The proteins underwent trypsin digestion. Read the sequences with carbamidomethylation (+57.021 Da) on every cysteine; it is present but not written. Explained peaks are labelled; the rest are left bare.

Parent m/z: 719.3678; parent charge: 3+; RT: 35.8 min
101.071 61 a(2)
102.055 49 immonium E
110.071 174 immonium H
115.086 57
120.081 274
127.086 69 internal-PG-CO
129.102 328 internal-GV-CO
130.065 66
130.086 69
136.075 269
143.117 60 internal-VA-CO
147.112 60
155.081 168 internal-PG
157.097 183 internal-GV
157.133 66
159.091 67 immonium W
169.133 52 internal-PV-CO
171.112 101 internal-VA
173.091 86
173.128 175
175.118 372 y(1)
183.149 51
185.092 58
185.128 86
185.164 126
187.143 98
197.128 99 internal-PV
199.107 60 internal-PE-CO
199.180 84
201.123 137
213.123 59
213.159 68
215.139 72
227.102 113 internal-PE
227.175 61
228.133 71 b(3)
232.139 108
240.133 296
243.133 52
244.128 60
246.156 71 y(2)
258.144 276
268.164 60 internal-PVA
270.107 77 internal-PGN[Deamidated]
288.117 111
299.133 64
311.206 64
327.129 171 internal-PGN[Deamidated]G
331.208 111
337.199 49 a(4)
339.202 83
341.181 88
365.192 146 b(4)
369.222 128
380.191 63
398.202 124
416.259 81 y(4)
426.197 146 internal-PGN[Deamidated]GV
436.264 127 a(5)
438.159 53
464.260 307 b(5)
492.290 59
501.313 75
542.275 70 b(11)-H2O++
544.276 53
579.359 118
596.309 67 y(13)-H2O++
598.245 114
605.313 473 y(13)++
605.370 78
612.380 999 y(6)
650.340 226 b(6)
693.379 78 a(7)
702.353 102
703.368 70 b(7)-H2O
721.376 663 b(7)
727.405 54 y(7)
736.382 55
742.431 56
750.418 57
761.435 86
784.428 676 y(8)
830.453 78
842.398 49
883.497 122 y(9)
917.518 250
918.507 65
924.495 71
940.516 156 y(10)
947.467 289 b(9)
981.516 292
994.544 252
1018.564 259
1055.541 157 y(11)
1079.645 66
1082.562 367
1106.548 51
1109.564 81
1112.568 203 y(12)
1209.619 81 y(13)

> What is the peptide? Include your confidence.
AGVHVWAPEPGN[Deamidated]GVGDPVAVAR, 99%

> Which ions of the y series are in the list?
y1, y2, y4, y6, y7, y8, y9, y10, y11, y12 and y13.

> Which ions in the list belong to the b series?
b3, b4, b5, b6, b7 and b9.

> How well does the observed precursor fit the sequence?
Using the theoretical m/z of 719.3676, one obtains an error of +0.2 ppm.

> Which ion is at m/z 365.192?
The ion b(4) accounts for m/z 365.192: the first 4 residues (AGVH), charge 1+.